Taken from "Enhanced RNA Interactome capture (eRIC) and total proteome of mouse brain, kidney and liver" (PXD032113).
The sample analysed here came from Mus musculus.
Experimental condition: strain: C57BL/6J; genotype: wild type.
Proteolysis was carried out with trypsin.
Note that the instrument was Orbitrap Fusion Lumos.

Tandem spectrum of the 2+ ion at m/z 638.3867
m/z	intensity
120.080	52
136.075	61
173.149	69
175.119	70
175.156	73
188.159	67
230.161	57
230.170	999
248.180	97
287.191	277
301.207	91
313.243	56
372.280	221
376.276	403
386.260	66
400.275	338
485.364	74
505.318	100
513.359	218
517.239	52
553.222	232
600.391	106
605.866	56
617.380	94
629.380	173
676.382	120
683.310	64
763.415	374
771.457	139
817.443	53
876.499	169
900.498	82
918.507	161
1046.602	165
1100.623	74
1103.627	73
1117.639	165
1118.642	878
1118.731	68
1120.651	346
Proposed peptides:
- [TMT6plex]-GLLSGNEK[TMT6plex] 98%
Formula: C50[13C]8H100N12[15N]2O17 | Precursor mass error: -0.9 ppm | Backbone bonds with an ion: 6 of 7
Fragment ions:
whole tag: 230.170
b1: 287.191
a2: 372.280
y1: 376.276
b2: 400.275
a3: 485.364
y2: 505.318
b3: 513.359
b4: 600.391
parent-H2O++: 629.380
y4: 676.382
y5: 763.415
b6: 771.457
y6: 876.499
b7: 900.498